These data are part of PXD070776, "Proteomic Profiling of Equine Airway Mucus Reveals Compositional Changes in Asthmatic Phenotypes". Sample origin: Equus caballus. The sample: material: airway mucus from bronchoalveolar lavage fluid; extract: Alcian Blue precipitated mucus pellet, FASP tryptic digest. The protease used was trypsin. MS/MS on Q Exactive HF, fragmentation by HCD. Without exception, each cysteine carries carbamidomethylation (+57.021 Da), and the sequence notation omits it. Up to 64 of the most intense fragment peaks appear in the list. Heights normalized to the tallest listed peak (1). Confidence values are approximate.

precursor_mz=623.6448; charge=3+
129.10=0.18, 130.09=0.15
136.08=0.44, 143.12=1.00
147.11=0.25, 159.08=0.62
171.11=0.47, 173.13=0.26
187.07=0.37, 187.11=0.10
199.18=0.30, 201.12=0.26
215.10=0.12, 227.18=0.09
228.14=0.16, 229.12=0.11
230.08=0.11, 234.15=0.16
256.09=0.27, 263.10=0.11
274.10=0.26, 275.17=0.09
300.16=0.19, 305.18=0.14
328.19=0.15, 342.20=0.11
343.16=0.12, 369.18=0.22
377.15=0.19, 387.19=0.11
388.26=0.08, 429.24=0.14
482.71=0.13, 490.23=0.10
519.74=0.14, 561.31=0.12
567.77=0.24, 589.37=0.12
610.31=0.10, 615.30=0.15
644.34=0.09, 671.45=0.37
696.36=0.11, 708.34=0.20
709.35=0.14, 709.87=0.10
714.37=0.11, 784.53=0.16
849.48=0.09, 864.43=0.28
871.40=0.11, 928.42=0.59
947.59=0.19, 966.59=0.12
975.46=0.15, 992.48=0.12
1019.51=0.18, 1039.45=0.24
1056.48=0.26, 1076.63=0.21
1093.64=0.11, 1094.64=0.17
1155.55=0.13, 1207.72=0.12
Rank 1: DASLLDVVQGYM[Oxidation]QQASK, secure
Mods: oxidation on M12
Elemental formula: C79H129N21O29S
Theoretical neutral mass: 1867.8986 Da
Bonds covered: 13 of 16
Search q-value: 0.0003
Order not shown by the fragments: D1-A2, L5-D6
Annotated peaks: y1-H2O = 129.10, y1-NH3 = 130.09, immonium Y = 136.08, y1 = 147.11, a2 = 159.08, SL-CO internal = 173.13, b2 = 187.07, DV-CO internal = 187.11, LL-CO internal = 199.18, SL internal = 201.12, DV internal = 215.10, LL internal = 227.18, VQ internal = 228.14, LD internal = 229.12, y2 = 234.15, b3-H2O = 256.09, b3 = 274.10, y3 = 305.18, LDV internal = 328.19, LLD internal = 342.20, b4-H2O = 369.18, b4 = 387.19, SLLD internal = 429.24, y9-H2O++ = 519.74, y5 = 561.31, b6 = 615.30, y6-CH4SO = 644.34, b7-H2O = 696.36, y6 = 708.34, b7 = 714.37, y8-CH4SO = 864.43, y7 = 871.40, y8 = 928.42, y9-CH4SO = 992.48, y9-NH3 = 1039.45, y9 = 1056.48, y10 = 1155.55